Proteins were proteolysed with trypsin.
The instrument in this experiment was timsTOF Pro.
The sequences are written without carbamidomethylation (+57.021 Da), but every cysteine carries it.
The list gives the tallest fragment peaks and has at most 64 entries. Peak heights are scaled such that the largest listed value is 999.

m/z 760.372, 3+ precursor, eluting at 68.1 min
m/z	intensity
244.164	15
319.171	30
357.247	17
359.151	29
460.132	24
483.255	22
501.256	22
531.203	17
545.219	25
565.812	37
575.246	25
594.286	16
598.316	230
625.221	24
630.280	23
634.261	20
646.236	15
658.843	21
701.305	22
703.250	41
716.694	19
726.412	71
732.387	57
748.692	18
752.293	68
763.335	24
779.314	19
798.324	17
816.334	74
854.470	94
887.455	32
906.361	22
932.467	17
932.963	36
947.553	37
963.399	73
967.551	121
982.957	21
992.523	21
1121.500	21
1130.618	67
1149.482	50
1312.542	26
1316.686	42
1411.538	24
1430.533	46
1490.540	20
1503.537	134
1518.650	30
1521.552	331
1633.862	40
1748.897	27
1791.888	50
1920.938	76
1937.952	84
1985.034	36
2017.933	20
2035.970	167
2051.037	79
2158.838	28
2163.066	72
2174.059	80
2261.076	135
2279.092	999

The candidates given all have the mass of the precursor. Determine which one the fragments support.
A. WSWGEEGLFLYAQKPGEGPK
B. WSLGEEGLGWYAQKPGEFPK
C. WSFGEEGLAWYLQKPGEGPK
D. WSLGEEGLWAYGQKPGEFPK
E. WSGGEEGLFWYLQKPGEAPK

Answer: E
Looking at matched b and y ions, we get 3 for A, 2 for B, 2 for C, 2 for D and 16 for E.

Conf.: 99%
Peak identities:
y2: 244.164
y5-H2O: 483.255
y5: 501.256
y10++: 565.812
y6: 598.316
b6: 646.236
y11++: 658.843
y7: 726.412
y12++: 732.387
b8-H2O: 798.324
b8: 816.334
y8: 854.470
b9: 963.399
y9: 967.551
b17++: 982.957
a10: 1121.500
y10: 1130.618
b10: 1149.482
b11: 1312.542
y11: 1316.686
y14: 1633.862
b18-H2O: 2017.933
b18: 2035.970
p: 2279.092